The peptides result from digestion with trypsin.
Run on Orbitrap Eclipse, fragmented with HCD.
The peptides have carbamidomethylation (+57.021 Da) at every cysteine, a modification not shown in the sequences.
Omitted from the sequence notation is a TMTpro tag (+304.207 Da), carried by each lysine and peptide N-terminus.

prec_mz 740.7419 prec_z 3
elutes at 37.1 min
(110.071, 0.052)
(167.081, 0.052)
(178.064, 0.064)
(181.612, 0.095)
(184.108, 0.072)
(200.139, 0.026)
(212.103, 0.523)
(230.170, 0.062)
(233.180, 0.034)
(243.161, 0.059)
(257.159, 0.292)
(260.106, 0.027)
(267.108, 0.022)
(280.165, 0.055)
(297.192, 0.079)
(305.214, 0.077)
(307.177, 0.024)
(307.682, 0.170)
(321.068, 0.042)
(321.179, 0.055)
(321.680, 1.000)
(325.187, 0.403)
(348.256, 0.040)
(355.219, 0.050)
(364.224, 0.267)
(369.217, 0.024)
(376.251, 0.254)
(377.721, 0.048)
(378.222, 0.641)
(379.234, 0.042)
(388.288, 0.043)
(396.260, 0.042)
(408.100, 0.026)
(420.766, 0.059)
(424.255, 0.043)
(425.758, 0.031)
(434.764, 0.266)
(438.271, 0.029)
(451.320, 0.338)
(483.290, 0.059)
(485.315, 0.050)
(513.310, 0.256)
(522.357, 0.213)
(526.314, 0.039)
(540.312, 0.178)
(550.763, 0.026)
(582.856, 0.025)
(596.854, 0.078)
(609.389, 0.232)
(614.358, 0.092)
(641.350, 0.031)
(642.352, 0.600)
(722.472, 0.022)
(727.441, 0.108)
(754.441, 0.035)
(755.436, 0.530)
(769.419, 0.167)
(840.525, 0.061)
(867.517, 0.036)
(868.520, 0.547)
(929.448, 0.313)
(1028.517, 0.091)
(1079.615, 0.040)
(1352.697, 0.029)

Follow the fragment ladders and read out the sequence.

The precursor at m/z 740.7419 with charge 3+ has a neutral mass of 2219.204 Da.

y series read C-terminus first; origin at water plus a proton (19.018):
y1 451.320: +432.302 = K(+304.21)
y2 522.357: +71.037 = A
y3 609.389: +87.032 = S
y4 769.419: +160.030 = C(+57.02)
y5 929.448: +160.029 = C(+57.02)
y6 1028.517: +99.069 = V
y? 1352.697: +324.180 = unidentified residues
Between the last y ion and the whole peptide (MH+): 867.51 = unidentified residues

Series: b; read from: N-terminus; start: a proton (1.007):
b1 376.251: +375.244 = A with the terminal +304.21
b2 513.310: +137.059 = H
b3 642.352: +129.042 = E
b4 755.436: +113.084 = L/I
b5 868.520: +113.084 = L/I
b7 1079.615: +211.095 = a gap consistent with N + P

Between the cleavages of b 1079.615 and y 1028.517, by the precursor mass: 113.09 = L/I

What the steps support is AHELL[211.095 Da]LVCCSAK; they leave the rest open. L = Leu or Ile.

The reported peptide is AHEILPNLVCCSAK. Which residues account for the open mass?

- PN: calculated 211.096, observed 211.095
The whole peptide comes to 2219.205 Da, against 2219.204 measured.

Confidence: 99%
Matched peaks: 451.320 y1, 522.357 y2, 609.389 y3, 769.419 y4, 929.448 y5, 1028.517 y6, 1352.697 y9, 376.251 b1, 513.310 b2, 257.159 b2^2, 642.352 b3, 321.680 b3^2, 755.436 b4, 378.222 b4^2, 868.520 b5, 434.764 b5^2, 483.290 b6^2, 1079.615 b7, 540.312 b7^2, 596.854 b8^2, 369.217 b4-H2O^2, 425.758 b5-H2O^2, 348.256 a1, 485.315 a2, 614.358 a3, 727.441 a4, 840.525 a5, 184.108 PN-CO internal, 212.103 PN internal, 260.106 VC internal, 267.108 HE internal, 321.068 CC internal, 325.187 LPN internal, 408.100 CCS internal, 424.255 PNLV internal, 438.271 ILPN internal, 110.071 H immonium, 305.214 tag ion